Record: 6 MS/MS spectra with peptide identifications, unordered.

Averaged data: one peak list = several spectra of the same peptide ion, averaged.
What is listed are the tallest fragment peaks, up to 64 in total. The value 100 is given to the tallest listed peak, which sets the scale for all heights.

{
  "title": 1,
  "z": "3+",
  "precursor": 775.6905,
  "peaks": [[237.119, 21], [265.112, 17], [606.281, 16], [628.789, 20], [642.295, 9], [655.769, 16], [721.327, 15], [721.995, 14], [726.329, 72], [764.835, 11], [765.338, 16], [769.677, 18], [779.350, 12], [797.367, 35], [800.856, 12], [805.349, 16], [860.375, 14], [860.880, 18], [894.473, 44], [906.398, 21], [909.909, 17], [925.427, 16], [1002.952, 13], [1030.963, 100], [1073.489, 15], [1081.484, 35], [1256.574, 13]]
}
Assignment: YTGGQVYHYPSFQAPTHEDK (highly likely, 90%)
Elemental formula: C106H145N27O33 | Calculated mass: 2324.0498 Da
Peak assignments: 237.119 = a2+; 265.112 = b2+; 606.281 = b6+; 628.789 = y11++; 721.327 = y19+++; 726.329 = y6+; 764.835 = b13++; 765.338 = b13++ isotope; 769.677 = precursor-H2O+++; 779.350 = y7-H2O+; 797.367 = y7+; 860.375 = y14++; 860.880 = y14++ isotope; 906.398 = b8+; 909.909 = y15++; 925.427 = y8+; 1030.963 = y18++; 1081.484 = y19++; 1256.574 = y11+

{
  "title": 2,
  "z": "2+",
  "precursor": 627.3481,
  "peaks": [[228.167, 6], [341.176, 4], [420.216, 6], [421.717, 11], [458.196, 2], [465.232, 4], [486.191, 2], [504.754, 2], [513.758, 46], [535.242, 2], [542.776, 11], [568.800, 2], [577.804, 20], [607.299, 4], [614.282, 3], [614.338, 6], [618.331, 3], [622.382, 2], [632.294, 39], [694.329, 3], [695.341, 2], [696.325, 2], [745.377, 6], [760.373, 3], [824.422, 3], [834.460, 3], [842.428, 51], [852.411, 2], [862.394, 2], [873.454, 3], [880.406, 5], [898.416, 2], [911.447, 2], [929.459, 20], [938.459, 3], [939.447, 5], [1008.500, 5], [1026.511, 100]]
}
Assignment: VKPSPLPDSWK (almost certain, 99%)
Elemental formula: C59H92N14O16 | Calculated mass: 1252.6816 Da
Peak assignments: 228.167 = b2+; 420.216 = y3+; 421.717 = y7++; 465.232 = y8++; 486.191 = int PDSW; 504.754 = y9-H2O++; 513.758 = y9++; 535.242 = y4+; 568.800 = y10-H2O++; 577.804 = y10++; 607.299 = int PSPLPD; 614.282 = y5-H2O+; 618.331 = precursor-H2O++; 622.382 = b6+; 632.294 = y5+; 696.325 = int PLPDSW; 745.377 = y6+; 824.422 = y7-H2O+; 834.460 = b8+; 842.428 = y7+; 911.447 = y8-H2O+; 929.459 = y8+; 1008.500 = y9-H2O+; 1026.511 = y9+

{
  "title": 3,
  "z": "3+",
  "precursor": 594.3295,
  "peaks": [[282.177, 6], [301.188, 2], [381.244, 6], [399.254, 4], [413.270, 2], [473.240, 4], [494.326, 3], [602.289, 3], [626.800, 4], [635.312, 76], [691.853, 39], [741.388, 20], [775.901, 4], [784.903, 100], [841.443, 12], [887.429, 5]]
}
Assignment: VLSVLPERPMSVGGSPR (highly likely, 90%)
Elemental formula: C77H133N23O23S | Calculated mass: 1779.9665 Da
Peak assignments: 282.177 = b3-H2O+; 381.244 = b4-H2O+; 399.254 = b4+; 413.270 = int LSVL; 473.240 = y5+; 494.326 = b5-H2O+; 626.800 = y12-NH3++; 635.312 = y12++; 691.853 = y13++; 741.388 = y14++; 775.901 = y15-H2O++; 784.903 = y15++; 841.443 = y16++; 887.429 = y9+

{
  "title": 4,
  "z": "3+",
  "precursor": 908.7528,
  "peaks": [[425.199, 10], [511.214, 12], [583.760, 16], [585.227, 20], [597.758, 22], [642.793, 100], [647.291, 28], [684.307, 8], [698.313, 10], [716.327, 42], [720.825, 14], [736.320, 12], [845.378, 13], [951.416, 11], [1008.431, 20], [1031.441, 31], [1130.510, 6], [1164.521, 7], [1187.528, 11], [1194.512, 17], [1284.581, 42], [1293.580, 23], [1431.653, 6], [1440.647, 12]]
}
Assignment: YPSYPQSQGWVFPGVGEFIC(+57.02)YDK (almost certain, 99%)
Elemental formula: C129H174N28O36S | Calculated mass: 2723.2366 Da
Peak assignments: 425.199 = y3+; 511.214 = b4+; 585.227 = y4+; 642.793 = y11++; 684.307 = int PQSQGW; 698.313 = y5+; 716.327 = y12++; 736.320 = b6+; 845.378 = y6+; 951.416 = b8+; 1008.431 = b9+; 1031.441 = y8+; 1130.510 = y9+; 1187.528 = y10+; 1194.512 = b10+; 1284.581 = y11+; 1293.580 = b11+; 1431.653 = y12+; 1440.647 = b12+

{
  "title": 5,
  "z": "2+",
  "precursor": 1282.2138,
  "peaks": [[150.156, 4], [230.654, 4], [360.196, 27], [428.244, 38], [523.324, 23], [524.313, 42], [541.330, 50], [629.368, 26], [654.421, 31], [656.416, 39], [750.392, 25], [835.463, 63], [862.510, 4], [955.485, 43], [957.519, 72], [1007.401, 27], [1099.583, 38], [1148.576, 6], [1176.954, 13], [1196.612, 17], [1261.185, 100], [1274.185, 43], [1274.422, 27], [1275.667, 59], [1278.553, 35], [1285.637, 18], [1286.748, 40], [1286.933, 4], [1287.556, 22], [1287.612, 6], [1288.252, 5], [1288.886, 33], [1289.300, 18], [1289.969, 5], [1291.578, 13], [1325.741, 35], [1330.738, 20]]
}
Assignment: TVGGILLPSTAQTKPQGGEVVAVGAGR (highly likely, 90%)
Elemental formula: C111H191N33O36 | Calculated mass: 2562.4129 Da
Peak assignments: 360.196 = y4+; 428.244 = b5+; 523.324 = b6-H2O+; 541.330 = b6+; 629.368 = y7+; 654.421 = b7+; 955.485 = y20++; 1099.583 = y12+; 1196.612 = y13+

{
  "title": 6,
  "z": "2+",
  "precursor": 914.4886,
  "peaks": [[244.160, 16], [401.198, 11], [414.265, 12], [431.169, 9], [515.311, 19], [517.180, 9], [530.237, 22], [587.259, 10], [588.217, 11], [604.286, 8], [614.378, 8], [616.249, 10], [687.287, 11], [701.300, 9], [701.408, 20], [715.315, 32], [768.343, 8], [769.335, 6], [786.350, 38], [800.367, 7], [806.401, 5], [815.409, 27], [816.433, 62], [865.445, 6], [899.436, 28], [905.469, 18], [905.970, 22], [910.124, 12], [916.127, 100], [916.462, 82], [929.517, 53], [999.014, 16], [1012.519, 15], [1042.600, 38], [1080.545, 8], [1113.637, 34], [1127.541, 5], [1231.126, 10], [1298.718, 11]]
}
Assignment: VVSDEGQALIDSVTGLPK (almost certain, 99%)
Elemental formula: C79H134N20O29 | Calculated mass: 1826.9626 Da
Peak assignments: 244.160 = y2+; 401.198 = b4+; 414.265 = y4+; 431.169 = int VSDE; 515.311 = y5+; 530.237 = b5+; 587.259 = b6+; 614.378 = y6+; 701.408 = y7+; 715.315 = b7+; 768.343 = b8-H2O+; 769.335 = b8-H2O+ isotope; 786.350 = b8+; 806.401 = y16-H2O++; 815.409 = y16++; 816.433 = y8+; 899.436 = b9+; 905.469 = precursor-H2O++; 905.970 = precursor-NH3++; 929.517 = y9+; 1012.519 = b10+; 1042.600 = y10+; 1113.637 = y11+; 1127.541 = b11+; 1298.718 = y13+

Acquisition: The specimen is from Zea mays. MS/MS fragmentation: CID.